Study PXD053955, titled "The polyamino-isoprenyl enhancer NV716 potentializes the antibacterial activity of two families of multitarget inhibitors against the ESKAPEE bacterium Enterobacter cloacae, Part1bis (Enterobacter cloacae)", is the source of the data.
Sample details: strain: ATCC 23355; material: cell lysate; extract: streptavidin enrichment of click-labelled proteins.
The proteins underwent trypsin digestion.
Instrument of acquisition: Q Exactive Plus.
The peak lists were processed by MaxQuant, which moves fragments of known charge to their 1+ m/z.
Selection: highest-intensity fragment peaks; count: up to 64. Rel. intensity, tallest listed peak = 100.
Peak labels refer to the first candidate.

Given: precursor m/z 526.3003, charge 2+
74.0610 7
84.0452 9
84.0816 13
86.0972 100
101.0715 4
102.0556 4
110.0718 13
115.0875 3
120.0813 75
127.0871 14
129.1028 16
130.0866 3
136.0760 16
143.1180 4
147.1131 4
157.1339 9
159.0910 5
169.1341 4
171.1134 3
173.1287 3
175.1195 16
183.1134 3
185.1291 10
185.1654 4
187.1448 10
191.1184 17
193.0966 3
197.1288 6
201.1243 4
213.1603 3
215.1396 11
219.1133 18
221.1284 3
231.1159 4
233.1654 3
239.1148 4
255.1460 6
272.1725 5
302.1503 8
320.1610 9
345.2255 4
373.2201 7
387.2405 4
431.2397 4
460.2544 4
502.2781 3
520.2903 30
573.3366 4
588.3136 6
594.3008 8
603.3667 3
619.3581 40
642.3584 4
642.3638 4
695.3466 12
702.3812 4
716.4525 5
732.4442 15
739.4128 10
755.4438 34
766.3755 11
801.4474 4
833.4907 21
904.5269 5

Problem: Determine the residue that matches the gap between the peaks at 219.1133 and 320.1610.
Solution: Measured gap 101.0477 versus residue mass 101.0477: a match to threonine (T).

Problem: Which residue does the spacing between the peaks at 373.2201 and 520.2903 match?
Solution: The gap comes to 147.0702. The residue that fits is phenylalanine (F), residue mass 147.0684.

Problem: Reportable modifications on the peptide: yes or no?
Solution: No modifications to list.

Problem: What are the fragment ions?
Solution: imm. L/I 86.0972; imm. F 120.0813; y5 619.3581; y4 520.2903; y7 833.4907; b2 219.1133; a2 191.1184; y1 175.1195; y6 732.4442; internal-TL 215.1396; internal-TL-CO 187.1448; b3 320.1610; b3-H2O 302.1503; imm. T 74.0610; y3 373.2201; internal-TL-H2O 197.1288; y2-NH3 255.1460; y8 904.5269; y2 272.1725; internal-LV-CO 185.1654; internal-LV 213.1603; y4-H2O 502.2781

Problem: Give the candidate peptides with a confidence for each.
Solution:
#1 FATLVFTPR (prob. 99%)

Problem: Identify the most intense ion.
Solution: The identity of the m/z 86.0972 peak is imm. L/I: the immonium ion of leucine or isoleucine.

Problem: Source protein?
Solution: D-2-hydroxyglutarate dehydrogenase (HWQ14_18110, A0A7H8UI78), residues 76 to 84.

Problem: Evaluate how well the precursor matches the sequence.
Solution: The theoretical value, m/z 526.3004, yields a relative error of -0.2 ppm.